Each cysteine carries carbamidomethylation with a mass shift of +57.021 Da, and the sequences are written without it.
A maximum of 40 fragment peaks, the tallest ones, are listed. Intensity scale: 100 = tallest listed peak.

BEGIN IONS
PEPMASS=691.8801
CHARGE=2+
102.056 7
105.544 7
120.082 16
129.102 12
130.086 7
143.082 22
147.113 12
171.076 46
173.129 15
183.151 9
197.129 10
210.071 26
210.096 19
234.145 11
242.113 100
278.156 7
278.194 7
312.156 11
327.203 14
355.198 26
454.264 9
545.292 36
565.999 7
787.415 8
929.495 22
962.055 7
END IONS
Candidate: (+42.01)-GAALVAALEPVDSK, probable
PTMs: acetylation on the N-terminus
Chemical formula: C61H103N15O21
Monoisotopic mass: 1381.7453 Da
Error: +0.3 ppm
Backbone bonds with an ion: 8 of 13
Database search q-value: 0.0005
Source protein: DUF5666 domain-containing protein (H16_A0496, Q0KEC5)
Measured neutral mass: 1381.746 Da
Residues the ladder does not order: G1-A2, L8-E9, P10-D12
Fragment annotation:
- 147.11: y(1)
- 234.15: y(2)
- 545.29: y(5)
- 787.42: y(7)
- 929.50: y(9)
- 171.08: b(2)
- 242.11: b(3)
- 355.20: b(4)
- 454.26: b(5)
- 129.10: y(1)-H2O
- 130.09: y(1)-NH3
- 143.08: a(2)
- 327.20: a(4)
- 197.13: int(PV)
- 312.16: int(PVD)
- 102.06: imm E

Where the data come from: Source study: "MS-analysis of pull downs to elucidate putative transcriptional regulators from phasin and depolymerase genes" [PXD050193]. Sampled organism(s): Cupriavidus necator H16. Promoter pull-down assays with crude protein extracts of a Ralstonia eutropha (Cupriavidus necator) H16-derived PHA copolymer-producing strain were used to find putative transcriptional regulators of the phasin gene phaP1 and the depolymerase genes phaZ3 and phaZ5. Extracts came from the growth phase (24 h, basal PHA) and the PHA-accumulation phase (72 h) on canola oil. Biotinylated promoter DNA on streptavidin magnetic beads pulled down proteins from French-press lysates. Eluates were separated by SDS-PAGE, then in-gel reduced, alkylated and trypsin-digested, and desalted on C18 StageTips. Analysis used a 50 cm C18 nanoLC column on a Q Exactive HF, DDA top10 HCD. The sample: strain: Re2058/pCB113 (derived from H16); material: promoter pull-down eluate from crude protein extract; medium: mineral salts medium with canola oil and urea; treatment: promoter DNA pull-down. Proteolytic enzyme: trypsin. Analysis was carried out on Q Exactive HF. Multiply charged fragments may be listed at their singly charged m/z, since the data were charge-deconvoluted.